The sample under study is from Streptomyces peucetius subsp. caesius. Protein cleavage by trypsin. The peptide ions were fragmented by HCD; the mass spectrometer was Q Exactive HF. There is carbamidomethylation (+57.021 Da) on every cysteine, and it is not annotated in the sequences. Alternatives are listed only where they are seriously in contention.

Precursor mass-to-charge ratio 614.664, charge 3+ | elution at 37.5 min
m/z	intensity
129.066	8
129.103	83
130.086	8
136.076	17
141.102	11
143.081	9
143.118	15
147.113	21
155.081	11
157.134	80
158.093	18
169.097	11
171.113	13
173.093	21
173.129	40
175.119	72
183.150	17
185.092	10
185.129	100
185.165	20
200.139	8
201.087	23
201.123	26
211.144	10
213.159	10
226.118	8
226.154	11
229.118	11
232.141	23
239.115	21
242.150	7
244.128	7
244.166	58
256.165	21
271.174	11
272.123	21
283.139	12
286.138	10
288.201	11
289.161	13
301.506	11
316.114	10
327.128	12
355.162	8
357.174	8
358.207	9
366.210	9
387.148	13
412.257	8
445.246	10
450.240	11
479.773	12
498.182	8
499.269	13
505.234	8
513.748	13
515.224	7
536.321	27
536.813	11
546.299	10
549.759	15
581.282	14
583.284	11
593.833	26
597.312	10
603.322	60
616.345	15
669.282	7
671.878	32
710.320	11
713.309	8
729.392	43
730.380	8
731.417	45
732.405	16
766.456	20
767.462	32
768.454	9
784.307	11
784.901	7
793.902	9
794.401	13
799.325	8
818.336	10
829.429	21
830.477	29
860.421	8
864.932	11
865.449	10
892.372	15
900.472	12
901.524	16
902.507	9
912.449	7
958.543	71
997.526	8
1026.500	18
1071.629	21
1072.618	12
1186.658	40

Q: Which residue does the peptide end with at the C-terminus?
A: R (arginine).

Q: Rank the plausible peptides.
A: LAAEN(+0.98)GVDLGAVKGTGVGGR
Confidence in the match: confident

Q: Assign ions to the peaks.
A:
129.066  int GA
143.081  int AA
143.118  int LG-CO
157.134  a2
158.093  y1-NH3
171.113  int LG
173.093  int AE-CO
175.119  y1
185.129  b2
201.087  int AE
201.123  int DL-CO
229.118  int DL
232.141  y2
242.150  int LGA
256.165  b3
272.123  int AAE
286.138  int DLG
289.161  y3
316.114  int AEN(+0.98)
357.174  int DLGA
366.210  y8++
445.246  y5
479.773  y11++
536.321  y12++
546.299  y6
593.833  y13++
603.322  y7
671.878  y15++
729.392  y16++
731.417  y8
784.901  y17-H2O++
793.902  y17++
794.401  y17++ 13C
829.429  y18++
830.477  y9
901.524  y10
958.543  y11
1071.629  y12
1186.658  y13

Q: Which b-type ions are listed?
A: b2 and b3.